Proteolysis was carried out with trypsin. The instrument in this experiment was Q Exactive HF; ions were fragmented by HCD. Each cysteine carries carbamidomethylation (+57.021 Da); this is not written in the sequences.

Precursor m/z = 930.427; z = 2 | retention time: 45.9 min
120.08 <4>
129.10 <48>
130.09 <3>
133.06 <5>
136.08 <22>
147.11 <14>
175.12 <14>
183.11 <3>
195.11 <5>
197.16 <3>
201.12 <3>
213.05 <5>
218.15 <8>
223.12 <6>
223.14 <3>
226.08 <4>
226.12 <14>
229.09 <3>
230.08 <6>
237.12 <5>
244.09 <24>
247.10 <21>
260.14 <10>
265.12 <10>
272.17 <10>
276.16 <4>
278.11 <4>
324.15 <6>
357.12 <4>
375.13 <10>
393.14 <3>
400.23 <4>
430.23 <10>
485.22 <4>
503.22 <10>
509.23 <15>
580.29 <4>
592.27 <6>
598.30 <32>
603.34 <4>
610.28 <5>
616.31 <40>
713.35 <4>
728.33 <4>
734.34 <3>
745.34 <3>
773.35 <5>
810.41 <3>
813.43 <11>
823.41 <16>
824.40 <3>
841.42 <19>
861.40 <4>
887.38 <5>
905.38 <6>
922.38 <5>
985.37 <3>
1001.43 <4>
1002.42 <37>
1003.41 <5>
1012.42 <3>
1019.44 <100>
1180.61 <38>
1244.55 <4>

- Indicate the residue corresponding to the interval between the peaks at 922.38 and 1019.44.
  The gap equals 97.06 and corresponds to proline (P), which has a residue mass of 97.05.

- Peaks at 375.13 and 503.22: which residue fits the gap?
  The gap equals 128.09 and corresponds to lysine (K), which has a residue mass of 128.09.

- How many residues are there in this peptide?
  Residues: 16.

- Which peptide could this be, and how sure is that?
  ENMKLPQPPEGQTYNN
Assignment confidence: confident

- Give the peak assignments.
  y1 133.06
immonium Y 136.08
internal PP 195.11
b2-H2O 226.08
internal PQ 226.12
y2-H2O 229.09
y2-NH3 230.08
internal TY-CO 237.12
b2 244.09
y2 247.10
internal MK 260.14
internal TY 265.12
internal YN 278.11
internal PPE 324.15
b3-H2O 357.12
b3 375.13
y3-NH3 393.14
b4-H2O 485.22
b4 503.22
internal PPEGQ 509.23
b5-H2O 598.30
internal PPEGQT 610.28
b5 616.31
a7 813.43
b7-H2O 823.41
b7-NH3 824.40
b7 841.42
y8 922.38
y9-H2O 1001.43
y9-NH3 1002.42
y9 1019.44
y11 1244.55

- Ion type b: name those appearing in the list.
  b2, b3, b4, b5 and b7.

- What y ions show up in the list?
  y1, y2, y8, y9 and y11.